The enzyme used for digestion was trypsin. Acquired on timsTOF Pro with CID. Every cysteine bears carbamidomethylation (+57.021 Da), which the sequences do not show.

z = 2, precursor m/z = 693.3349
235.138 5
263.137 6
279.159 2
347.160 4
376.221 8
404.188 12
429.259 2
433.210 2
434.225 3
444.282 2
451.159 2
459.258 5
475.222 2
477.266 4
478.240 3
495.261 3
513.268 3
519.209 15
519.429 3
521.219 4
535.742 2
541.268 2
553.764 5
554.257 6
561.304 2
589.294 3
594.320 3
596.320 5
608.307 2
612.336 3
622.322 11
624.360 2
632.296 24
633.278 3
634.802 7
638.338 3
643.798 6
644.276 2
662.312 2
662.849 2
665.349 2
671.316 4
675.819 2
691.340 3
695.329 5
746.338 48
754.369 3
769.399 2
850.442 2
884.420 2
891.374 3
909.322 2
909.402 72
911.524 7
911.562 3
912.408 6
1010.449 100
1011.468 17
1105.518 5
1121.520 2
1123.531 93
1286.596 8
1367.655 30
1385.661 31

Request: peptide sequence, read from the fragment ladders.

The precursor, m/z 693.3349 with charge state 2+, has neutral mass 1384.655 Da.

y series, C-terminal end first, starting from the mass of water plus a proton (19.018):
y? 347.160: +328.142 = an open gap
y? 404.188: +57.028 = G
y? 519.209: +115.021 = D
y? 632.296: +113.087 = L/I
y? 746.338: +114.042 = N
y? 909.402: +163.064 = Y
y? 1010.449: +101.047 = T
y? 1123.531: +113.082 = L/I
y? 1286.596: +163.065 = Y
Step from the last y ion to MH+: 99.07 = V

The b ions, taken from the N-terminus, build up from a proton (1.007):
b2 263.137: +262.130 = a gap that could be V + Y
b3 376.221: +113.084 = L/I
b4 477.266: +101.045 = T
b6 754.369: +277.103 = a gap that could be N + Y

From these steps alone: VYLTYNLDG<gap 328.142>. Any L could be I.

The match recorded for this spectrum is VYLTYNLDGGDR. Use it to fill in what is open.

328.142 = GDR (calculated 328.150)
Peptide mass: 1384.662 Da (calculated).

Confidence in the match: firm
Interpreted peaks: 1010.449: y9 | 1123.531: y10 | 909.402: y8 | 746.338: y7 | 1385.661: parent | 632.296: y6 | 519.209: y5 | 404.188: y4 | 622.322: b5-H2O | 376.221: b3 | 1286.596: y11 | 634.802: y11-H2O 2+ | 643.798: y11 2+ | 263.137: b2 | 235.138: a2 | 553.764: y10-NH3 2+ | 459.258: b4-H2O | 1105.518: y10-H2O | 477.266: b4 | 347.160: y3 | 754.369: b6